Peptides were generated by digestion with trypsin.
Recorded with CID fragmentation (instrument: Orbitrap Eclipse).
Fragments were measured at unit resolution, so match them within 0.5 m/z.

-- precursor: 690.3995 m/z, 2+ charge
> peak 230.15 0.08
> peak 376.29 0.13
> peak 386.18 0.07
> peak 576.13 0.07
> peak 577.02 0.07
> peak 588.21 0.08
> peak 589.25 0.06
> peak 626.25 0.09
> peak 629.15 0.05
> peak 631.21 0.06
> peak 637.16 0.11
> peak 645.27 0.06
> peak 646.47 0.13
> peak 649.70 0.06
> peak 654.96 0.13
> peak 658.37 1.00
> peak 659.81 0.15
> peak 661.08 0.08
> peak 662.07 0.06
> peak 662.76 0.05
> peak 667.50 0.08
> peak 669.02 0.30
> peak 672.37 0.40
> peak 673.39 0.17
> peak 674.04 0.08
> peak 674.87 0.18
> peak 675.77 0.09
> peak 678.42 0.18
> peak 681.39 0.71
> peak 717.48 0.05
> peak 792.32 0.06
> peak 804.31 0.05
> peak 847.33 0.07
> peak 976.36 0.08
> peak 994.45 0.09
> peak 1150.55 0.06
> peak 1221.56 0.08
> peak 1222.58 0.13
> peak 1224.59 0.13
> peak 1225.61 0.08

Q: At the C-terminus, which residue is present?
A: Lysine (K).

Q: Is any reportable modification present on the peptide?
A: Yes - a TMT 6/10/11-plex tag on the N-terminus, oxidation on W3 and a TMT 6/10/11-plex tag on K8.

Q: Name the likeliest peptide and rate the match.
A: [+229.1629]-GVW[+15.9949]SELSK[+229.1629] (0.90)

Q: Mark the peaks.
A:
681.39,precursor-H2O++
376.29,y(1)
994.45,y(6)
976.36,y(6)-H2O or a(7)
588.21,b(3)
576.13,y(3)
386.18,b(2)
792.32,y(5)
804.31,b(5)

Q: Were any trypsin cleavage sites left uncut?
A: No.

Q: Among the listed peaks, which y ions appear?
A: y1, y3, y5 and y6.

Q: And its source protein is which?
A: Cytoplasmic dynein 1 heavy chain 1 (Dync1h1, Q9JHU4), residues 1329 to 1336.